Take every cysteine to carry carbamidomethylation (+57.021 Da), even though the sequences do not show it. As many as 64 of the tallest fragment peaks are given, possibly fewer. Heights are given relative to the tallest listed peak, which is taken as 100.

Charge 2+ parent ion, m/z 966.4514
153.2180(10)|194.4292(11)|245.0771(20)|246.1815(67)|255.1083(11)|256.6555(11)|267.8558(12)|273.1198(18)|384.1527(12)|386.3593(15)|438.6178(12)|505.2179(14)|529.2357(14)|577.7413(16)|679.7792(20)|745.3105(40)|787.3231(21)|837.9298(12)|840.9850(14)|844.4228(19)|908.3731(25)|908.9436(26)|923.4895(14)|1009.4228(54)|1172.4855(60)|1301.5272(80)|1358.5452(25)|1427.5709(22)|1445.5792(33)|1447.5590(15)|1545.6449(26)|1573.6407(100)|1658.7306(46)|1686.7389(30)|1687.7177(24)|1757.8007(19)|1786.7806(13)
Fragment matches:
246.18 → y2+
923.49 → y8+
844.42 → y15++
908.94 → y16++
245.08 → b2+
529.24 → b5+
745.31 → b7+
908.37 → b8+
1009.42 → b9+
505.22 → b9++
1172.49 → b10+
1301.53 → b11+
1358.55 → b12+
679.78 → b12++
1445.58 → b13+
1573.64 → b14+
787.32 → b14++
1686.74 → b15+
577.74 → b10-H2O++
1427.57 → b13-H2O+
1545.64 → a14+
1658.73 → a15+
255.11 → GSQ-H2O internal
273.12 → GSQ internal
Leading candidate: DEAGRTDYTYEGSQIVK
Chance of being right: 99%
Mods: none; Monoisotopic mass: 1930.8908 Da; Bond coverage: 12 of 16; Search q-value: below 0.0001; Observed mass: 1930.888 Da

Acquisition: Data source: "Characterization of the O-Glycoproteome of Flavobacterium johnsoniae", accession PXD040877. Sample organism: Flavobacterium johnsoniae UW101. Sample conditions: strain: UW101; extract: SDS-PAGE gel bands, trypsin digest. The peptides come from proteins digested with trypsin. The peptides were measured on Orbitrap Fusion Lumos.